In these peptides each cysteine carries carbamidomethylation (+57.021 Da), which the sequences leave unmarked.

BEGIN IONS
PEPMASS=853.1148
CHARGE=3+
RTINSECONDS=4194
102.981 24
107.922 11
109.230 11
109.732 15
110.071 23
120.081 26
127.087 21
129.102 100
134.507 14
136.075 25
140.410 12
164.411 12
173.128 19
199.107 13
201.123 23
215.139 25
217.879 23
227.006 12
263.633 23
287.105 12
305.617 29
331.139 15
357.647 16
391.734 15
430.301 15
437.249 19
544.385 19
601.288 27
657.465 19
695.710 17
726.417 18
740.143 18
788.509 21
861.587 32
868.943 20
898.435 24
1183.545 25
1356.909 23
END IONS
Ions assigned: y4 544.385; y5 +L 657.465; y6 +M 788.509; b2 +SI 201.123; b4 +VH 437.249; b8 898.435; y1-H2O 129.102; b11-NH3 1183.545; a2 173.128; H immonium 110.071; Y immonium 136.075
Suggested sequence: SIVHPSYNSNTLNNDIMLIK(+43.01)LK [uncertain]

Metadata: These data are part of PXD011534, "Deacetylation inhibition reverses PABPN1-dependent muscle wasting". The origin of the sample is Mus musculus. Protease for the digest: trypsin. For these measurements the instrument was Q Exactive.